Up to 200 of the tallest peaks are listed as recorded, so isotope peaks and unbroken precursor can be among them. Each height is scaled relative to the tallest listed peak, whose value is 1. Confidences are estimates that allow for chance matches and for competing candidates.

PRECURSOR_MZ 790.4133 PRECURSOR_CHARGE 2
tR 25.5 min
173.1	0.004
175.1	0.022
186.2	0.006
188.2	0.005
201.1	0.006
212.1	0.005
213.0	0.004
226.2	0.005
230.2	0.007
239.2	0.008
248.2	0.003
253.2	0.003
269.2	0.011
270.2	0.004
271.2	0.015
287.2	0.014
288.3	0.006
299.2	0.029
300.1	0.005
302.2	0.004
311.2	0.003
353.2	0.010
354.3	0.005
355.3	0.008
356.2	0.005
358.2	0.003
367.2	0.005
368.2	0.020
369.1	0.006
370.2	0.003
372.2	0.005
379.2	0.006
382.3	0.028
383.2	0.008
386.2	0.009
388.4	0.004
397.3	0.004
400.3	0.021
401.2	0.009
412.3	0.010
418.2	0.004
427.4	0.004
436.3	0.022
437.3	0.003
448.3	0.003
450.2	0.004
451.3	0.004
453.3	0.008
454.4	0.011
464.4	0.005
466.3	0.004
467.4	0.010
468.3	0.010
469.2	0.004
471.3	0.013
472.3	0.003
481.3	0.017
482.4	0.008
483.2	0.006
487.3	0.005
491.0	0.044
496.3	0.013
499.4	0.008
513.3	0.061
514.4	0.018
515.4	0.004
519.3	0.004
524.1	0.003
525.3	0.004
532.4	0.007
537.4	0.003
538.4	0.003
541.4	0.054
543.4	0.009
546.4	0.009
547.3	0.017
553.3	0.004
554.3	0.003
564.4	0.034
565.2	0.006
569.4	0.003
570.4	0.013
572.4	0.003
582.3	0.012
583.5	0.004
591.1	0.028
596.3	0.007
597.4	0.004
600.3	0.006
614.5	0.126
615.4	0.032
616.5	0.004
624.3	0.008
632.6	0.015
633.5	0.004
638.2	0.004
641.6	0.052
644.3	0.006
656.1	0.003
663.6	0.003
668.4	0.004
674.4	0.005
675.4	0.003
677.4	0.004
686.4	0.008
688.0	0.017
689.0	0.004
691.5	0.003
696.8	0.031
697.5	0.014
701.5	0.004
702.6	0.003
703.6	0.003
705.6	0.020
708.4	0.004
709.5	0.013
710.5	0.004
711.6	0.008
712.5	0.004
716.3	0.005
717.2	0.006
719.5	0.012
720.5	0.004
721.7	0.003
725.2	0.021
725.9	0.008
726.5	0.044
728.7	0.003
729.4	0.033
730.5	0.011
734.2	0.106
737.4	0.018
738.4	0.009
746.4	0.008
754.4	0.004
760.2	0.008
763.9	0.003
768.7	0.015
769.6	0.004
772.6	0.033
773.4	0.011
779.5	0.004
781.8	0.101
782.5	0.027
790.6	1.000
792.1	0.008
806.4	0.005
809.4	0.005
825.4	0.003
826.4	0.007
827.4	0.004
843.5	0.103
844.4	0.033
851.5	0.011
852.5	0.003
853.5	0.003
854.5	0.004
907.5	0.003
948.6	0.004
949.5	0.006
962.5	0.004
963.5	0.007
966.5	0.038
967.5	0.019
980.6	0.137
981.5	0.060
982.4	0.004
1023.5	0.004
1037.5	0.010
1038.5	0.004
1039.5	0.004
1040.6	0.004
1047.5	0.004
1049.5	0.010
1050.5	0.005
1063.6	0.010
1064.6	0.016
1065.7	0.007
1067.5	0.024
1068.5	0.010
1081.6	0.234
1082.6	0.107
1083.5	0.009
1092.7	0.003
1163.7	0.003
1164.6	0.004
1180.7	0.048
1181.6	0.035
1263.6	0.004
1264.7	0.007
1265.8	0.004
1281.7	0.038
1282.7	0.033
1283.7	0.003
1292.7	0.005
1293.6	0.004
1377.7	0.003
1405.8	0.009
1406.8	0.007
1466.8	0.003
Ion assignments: 175.1 y1, 288.3 y2, 299.2 b3, 372.2 a4, 382.3 b4-H2O, 383.2 b4-H2O isotope, 400.3 b4, 471.3 a5, 481.3 b5-H2O, 482.4 b5-H2O isotope, 491.0 y8++, 496.3 y4-NH3, 499.4 b5, 513.3 y4, 514.4 y4 isotope, 541.4 y9++, 591.1 y10++, 600.3 b6, 614.5 y5, 615.4 y5 isotope, 641.6 y11++, 705.6 y12++, 709.5 a7, 719.5 b7-H2O, 729.4 y6, 730.5 y6 isotope, 734.2 y13++, 737.4 b7, 738.4 b7 isotope, 781.8 prec-H2O++, 826.4 y7-NH3, 827.4 y7-NH3 isotope, 843.5 y7, 844.4 y7 isotope, 851.5 b8, 852.5 b8 isotope, 949.5 b9-NH3, 966.5 b9, 967.5 b9 isotope, 980.6 y8, 981.5 y8 isotope, 1049.5 b10-H2O, 1063.6 y9-H2O, 1064.6 y9-NH3, 1065.7 y9-NH3 isotope, 1067.5 b10, 1068.5 b10 isotope, 1081.6 y9, 1082.6 y9 isotope, 1180.7 y10, 1181.6 y10 isotope, 1281.7 y11, 1282.7 y11 isotope, 1292.7 b12, 1293.6 b12 isotope, 1405.8 b13, 1406.8 b13 isotope
Peptide: IGQTVTHNDTPQIR
Posterior probability: 0.99
Other possibilities: none close
Mods: none
Formula: C66H110N22O23
Calculated monoisotopic mass: 1578.8114 Da
Stretches of unproven order: P11-Q12

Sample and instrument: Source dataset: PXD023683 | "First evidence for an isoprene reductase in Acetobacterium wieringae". Recorded for this sample: organism: enrichment culture (Acetobacterium wieringae and Comamonas sp.); material: cells; medium: H2/bicarbonate minimal medium; treatment: isoprene; time: 10 days. Digestion was done with trypsin. Mass spectrometer Orbitrap Fusion Lumos, fragmentation HCD. Fragment masses are of low resolution, good to about 0.5 m/z.